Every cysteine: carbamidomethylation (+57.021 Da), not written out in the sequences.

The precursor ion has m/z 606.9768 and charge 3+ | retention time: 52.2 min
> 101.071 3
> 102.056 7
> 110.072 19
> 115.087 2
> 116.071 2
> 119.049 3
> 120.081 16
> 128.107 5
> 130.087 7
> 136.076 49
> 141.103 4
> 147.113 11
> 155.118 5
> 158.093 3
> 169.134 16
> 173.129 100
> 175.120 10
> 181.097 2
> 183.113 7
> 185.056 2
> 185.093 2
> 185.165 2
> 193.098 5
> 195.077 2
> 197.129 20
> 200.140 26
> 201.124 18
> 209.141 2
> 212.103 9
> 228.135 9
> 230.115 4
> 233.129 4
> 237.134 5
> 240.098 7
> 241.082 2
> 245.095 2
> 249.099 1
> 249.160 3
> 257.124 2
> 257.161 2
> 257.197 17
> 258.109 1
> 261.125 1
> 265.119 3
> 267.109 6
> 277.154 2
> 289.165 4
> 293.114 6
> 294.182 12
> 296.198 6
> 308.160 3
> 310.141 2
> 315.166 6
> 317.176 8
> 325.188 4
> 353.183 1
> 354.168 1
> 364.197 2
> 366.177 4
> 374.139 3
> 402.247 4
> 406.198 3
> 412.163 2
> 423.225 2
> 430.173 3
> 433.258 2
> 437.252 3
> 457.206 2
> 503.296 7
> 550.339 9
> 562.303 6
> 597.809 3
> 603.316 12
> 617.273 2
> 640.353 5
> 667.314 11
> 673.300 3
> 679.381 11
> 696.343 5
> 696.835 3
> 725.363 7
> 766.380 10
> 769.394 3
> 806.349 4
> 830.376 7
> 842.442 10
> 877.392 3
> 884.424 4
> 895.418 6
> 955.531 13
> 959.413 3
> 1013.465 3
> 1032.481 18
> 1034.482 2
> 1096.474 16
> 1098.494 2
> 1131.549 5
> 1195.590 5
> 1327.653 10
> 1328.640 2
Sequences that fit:
1. SLNLPVVHEYPM[Oxidation]EFK, firm, 99%
Modified residues: oxidation on M12
Chemical formula: C84H127N19O24S
Calculated monoisotopic mass: 1817.9022 Da
Error: +3.5 ppm
Intensity explained: 68%
Cleavages seen: 10 of 14
From protein: NAD nucleotidase (nadN, A0AAE6ISJ6)
Observed mass: 1817.909 Da
Peak identities: 173.13: a2, 136.08: Imm-Y, 200.14: int. LN-CO, 197.13: int. PV, 110.07: Imm-H, 1032.48: y8-CH4SO, 201.12: b2, 169.13: int. PV-CO, 1096.47: y8, 120.08: Imm-F, 603.32: y5-CH4SO, 294.18: y2, 147.11: y1, 667.31: y5, 766.38: y6-CH4SO, 228.14: int. LN, 183.11: b2-H2O, 102.06: Imm-E, 130.09: y1-NH3, 830.38: y6, 725.36: int. PVVHEY, 895.42: y7-CH4SO, 293.11: int. EY, 267.11: int. HE, 296.20: int. PVV, 315.17: b3, 562.30: int. PVVHE, 237.13: int. VH, 696.34: y11++, 1131.55: y9-CH4SO, 366.18: int. VHE, 325.19: int. NLP, 233.13: int. YP-CO, 959.41: y7, 374.14: int. PM[Oxidation]E, 265.12: int. EY-CO, 430.17: int. HEY, 406.20: y3-NH3, 412.16: int. HEY-H2O, 209.14: int. VH-CO, 423.23: y3, 277.15: y2-NH3, 433.26: int. PVVH, 245.10: int. PM[Oxidation], 261.13: int. YP, 249.10: int. HE-H2O
Probably mixed in: DNWKFDPYEGYEDEHTIGGR (4+), giving 175.12: y1, 289.17: y3, 402.25: y4, 503.30: y5, 640.35: y6, 769.39: y7, 806.35: b6, 884.42: y8, 1013.47: y9

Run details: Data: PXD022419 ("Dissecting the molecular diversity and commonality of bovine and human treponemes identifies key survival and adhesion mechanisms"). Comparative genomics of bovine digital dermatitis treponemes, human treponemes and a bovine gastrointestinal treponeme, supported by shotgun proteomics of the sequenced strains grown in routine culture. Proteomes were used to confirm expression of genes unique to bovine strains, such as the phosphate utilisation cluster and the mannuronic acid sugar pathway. Experimental condition: material: cell pellet. The enzyme used for digestion was trypsin. Instrument = Q Exactive.